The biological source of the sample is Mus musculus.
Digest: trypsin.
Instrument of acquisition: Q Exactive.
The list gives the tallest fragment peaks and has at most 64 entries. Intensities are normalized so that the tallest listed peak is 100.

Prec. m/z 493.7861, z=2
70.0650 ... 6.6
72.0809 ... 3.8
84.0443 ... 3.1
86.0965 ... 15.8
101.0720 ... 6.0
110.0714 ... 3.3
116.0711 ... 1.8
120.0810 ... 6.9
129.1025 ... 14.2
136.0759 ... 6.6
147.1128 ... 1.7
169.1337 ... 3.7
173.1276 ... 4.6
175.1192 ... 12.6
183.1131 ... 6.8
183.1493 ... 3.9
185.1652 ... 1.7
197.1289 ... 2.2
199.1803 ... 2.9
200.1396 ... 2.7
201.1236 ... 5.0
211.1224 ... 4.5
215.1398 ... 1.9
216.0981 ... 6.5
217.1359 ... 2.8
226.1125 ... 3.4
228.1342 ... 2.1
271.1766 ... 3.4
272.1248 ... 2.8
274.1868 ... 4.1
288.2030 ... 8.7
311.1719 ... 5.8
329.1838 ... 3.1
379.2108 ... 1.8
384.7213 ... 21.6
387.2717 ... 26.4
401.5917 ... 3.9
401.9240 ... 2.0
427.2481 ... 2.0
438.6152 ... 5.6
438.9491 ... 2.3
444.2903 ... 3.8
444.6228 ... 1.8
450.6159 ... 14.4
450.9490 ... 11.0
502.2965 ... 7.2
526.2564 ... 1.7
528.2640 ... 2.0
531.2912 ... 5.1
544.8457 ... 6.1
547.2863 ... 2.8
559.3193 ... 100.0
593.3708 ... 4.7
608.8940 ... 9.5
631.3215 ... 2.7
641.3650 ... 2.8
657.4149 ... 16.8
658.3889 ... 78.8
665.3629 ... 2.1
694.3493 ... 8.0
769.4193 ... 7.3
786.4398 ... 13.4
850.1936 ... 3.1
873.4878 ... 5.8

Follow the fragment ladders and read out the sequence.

The precursor ion (m/z 493.7861, charge 2+) has a neutral mass of 985.558 Da.

Starting from water plus a proton (19.018), the y series reads from the C-terminus:
y1 175.1192: +156.1014 = R
y2 288.2030: +113.0838 = L/I
y3 387.2717: +99.0687 = V
y4 502.2965: +115.0248 = D
y5 559.3193: +57.0228 = G
y6 658.3889: +99.0696 = V
y7 786.4398: +128.0509 = Q
y8 873.4878: +87.0480 = S
Whole peptide (MH+) minus the last y ion: 113.08 = L/I

With a proton (1.007) as the starting point, the b ladder from the N-terminus reads:
b2 201.1236: +200.1163 = possibly L/I + S, or T + V (order not shown)
b3 329.1838: +128.0602 = Q

Record: peptide LSQVGDVLR, matched; mass 985.556 Da, calculated. The masses do not tell L from I, so that choice is not read from the ladders.

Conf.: confident
Marked peaks: 559.3193 is y(5); 658.3889 is y(6); 387.2717 is y(3); 384.7213 is y(7)-H2O(2+); 86.0965 is Imm-L/I; 786.4398 is y(7); 175.1192 is y(1); 288.2030 is y(2); 769.4193 is y(7)-NH3; 502.2965 is y(4); 183.1131 is b(2)-H2O; 216.0981 is internal-SQ; 101.0720 is Imm-Q; 873.4878 is y(8); 311.1719 is b(3)-H2O; 201.1236 is b(2); 173.1276 is a(2); 72.0809 is Imm-V; 271.1766 is y(2)-NH3; 329.1838 is b(3); 84.0443 is Imm-Q-NH3; 272.1248 is internal-VGD; 641.3650 is y(6)-NH3; 200.1396 is internal-QV-CO; 228.1342 is internal-QV